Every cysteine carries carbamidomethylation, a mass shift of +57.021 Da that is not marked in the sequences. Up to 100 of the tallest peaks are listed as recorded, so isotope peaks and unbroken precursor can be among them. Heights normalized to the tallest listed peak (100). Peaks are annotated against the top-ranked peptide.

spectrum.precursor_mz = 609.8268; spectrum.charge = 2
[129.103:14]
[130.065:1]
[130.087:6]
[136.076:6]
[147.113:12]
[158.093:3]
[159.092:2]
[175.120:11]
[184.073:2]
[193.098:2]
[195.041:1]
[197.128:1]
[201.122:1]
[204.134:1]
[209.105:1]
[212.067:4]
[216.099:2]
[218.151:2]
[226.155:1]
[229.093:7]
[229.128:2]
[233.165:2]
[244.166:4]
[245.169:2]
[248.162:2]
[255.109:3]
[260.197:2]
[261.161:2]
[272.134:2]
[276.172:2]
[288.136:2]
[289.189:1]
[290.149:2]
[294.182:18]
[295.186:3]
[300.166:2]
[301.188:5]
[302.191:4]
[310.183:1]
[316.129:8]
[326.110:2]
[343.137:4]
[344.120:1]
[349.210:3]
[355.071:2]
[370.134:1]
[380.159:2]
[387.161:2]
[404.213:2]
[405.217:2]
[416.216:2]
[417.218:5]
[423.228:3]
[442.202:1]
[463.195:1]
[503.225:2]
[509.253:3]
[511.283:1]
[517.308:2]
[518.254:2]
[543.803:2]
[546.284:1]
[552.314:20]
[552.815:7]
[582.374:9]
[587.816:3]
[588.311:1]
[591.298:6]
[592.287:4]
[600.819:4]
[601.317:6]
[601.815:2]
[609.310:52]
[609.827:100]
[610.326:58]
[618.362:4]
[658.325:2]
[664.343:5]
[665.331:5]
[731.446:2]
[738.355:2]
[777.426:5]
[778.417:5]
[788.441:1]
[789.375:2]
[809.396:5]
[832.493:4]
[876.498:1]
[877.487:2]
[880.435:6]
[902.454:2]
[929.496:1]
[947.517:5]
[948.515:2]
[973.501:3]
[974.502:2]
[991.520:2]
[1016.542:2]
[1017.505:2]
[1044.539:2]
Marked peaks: 175.120 -> y1, 517.308 -> y5, 618.362 -> y6, 731.446 -> y7, 832.493 -> y8, 947.517 -> y9, 552.314 -> y10++, 272.134 -> b2, 387.161 -> b3, 789.375 -> b7, 902.454 -> b8, 973.501 -> b9, 1044.539 -> b10, 158.093 -> y1-NH3, 229.128 -> y2-NH3, 300.166 -> y3-NH3, 929.496 -> y9-H2O, 543.803 -> y10-NH3++, 255.109 -> b2-NH3, 370.134 -> b3-NH3, 1016.542 -> a10, 600.819 -> p-H2O++, 601.317 -> p-NH3++, 609.827 -> p++, 552.815 -> y10++ isotope, 601.815 -> p-NH3++ isotope, 610.326 -> p++ isotope, 948.515 -> y9 isotope, 974.502 -> b9 isotope
Sequence: DRDTLTSLAAR, 0.99
Theoretical neutral mass: 1217.6364 Da; Error: +2.2 ppm; Bond coverage: 10 of 10; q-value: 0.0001; Residues whose order the peaks leave open: none

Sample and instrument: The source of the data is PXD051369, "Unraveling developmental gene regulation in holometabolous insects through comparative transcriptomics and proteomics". The analysed material came from Bombyx mori. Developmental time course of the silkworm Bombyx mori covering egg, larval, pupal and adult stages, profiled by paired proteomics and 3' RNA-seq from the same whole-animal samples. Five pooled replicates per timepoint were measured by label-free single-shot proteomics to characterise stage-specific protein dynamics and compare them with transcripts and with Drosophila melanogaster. Recorded for this sample: material: whole animal; time: pupa, day 3 post-pupation; stage: pupa. Digestion: trypsin. Spectra were recorded on Orbitrap Exploris 480 using HCD fragmentation.